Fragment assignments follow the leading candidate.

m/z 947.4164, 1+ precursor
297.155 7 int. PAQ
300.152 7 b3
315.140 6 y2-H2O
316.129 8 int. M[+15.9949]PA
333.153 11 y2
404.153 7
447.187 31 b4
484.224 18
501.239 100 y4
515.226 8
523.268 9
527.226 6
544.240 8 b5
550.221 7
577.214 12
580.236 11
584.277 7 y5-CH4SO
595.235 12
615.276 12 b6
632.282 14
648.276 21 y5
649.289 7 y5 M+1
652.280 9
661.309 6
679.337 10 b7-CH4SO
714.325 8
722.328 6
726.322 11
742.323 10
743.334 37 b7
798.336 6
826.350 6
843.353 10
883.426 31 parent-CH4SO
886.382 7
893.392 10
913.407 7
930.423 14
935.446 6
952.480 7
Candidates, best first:
1) AEVM[+15.9949]PAQW, probability 99%
PTMs: oxidation on M4; Formula: C42H62N10O13S; Monoisotopic mass: 946.4219 Da; Precursor mass error: -13.4 ppm; Matched intensity: 57%; Bonds covered: 5 of 7; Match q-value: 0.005; Protein's organism: Homo sapiens

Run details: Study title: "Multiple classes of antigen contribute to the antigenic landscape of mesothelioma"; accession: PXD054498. The sample material stems from Homo sapiens. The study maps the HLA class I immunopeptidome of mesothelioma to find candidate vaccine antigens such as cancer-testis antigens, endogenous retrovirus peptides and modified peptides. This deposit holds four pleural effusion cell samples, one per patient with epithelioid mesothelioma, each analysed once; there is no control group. The sample: material: pleural effusion cells; clinical group: epithelioid malignant pleural mesothelioma; extract: HLA class I peptides (W6/32 immunoprecipitation). Take into account that no protease digestion was applied to these peptides. Instrument: Bruker Daltonics timsTOF series.